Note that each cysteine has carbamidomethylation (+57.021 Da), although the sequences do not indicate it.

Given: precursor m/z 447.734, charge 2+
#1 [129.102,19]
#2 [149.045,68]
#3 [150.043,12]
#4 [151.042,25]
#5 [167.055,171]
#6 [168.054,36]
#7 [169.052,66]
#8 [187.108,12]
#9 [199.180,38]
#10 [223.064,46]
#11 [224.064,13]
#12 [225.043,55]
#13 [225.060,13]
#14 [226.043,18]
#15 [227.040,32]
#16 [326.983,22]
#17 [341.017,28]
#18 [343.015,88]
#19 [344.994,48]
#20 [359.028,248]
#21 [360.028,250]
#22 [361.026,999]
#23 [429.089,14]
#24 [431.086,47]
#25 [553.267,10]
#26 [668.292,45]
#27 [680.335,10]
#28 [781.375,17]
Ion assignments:
668.292: y6
199.180: a2
129.102: y1-H2O
781.375: y7
553.267: y5
First choice: IIDMSTSK
Posterior probability: 0.90
Formula: C37H67N9O14S | Theoretical neutral mass: 893.4528 Da | Matched intensity: 5% | Cleavages seen: 3 of 7 | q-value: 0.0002 | Neutral mass: 893.453 Da

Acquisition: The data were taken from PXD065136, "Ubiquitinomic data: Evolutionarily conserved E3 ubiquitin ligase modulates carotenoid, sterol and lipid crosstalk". The sample analysed here came from Phaffia rhodozyma. Sample conditions: strain: CBS 6938; genotype: wild type; material: cells; time: 12 h culture; extract: K-ε-GG ubiquitin remnant peptide enrichment. Digestion enzyme: trypsin. Note that the data were acquired on Q Exactive HF-X with HCD fragmentation.